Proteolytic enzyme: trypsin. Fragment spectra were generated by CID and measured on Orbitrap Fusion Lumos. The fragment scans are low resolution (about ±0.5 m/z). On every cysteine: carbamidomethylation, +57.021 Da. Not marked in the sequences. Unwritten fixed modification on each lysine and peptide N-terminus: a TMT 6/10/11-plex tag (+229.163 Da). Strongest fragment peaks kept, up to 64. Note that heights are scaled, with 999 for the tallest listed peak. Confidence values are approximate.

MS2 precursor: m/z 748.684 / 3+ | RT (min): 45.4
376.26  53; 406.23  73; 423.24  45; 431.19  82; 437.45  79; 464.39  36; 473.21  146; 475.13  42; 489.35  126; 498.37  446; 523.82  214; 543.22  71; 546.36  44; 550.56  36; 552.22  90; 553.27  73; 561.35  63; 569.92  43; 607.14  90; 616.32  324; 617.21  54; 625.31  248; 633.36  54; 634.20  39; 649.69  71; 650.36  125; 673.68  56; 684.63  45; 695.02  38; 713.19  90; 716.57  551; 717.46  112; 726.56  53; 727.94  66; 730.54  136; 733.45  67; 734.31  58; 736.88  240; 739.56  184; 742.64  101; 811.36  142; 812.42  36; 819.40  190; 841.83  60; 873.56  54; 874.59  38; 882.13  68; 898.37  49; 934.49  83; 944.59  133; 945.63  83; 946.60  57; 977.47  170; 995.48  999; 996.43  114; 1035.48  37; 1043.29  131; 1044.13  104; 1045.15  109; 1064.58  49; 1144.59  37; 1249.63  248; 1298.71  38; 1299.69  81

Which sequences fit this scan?
GGTTSWGTSGQPSPSYDSSR (0.99)

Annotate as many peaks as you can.
811.36 = y7, 406.23 = y7++, 898.37 = y8, 995.48 = y9, 498.37 = y9++, 713.19 = y14++, 546.36 = b4, 633.36 = b5, 819.40 = b6, 977.47 = b8, 1064.58 = b9, 561.35 = b10++, 1249.63 = b11, 1035.48 = b19++, 552.22 = b10-H2O++, 616.32 = b11-H2O++, 489.35 = b8++ or y9-H2O++, 625.31 = b11++ or y12-H2O++, 742.64 = prec-H2O+++, 812.42 = y7 isotope, 996.43 = y9 isotope

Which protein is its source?
Transcription factor 12 (TCF12, Q99081), residues 55 to 74.

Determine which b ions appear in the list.
b4, b5, b6, b8, b9, b10, b11 and b19.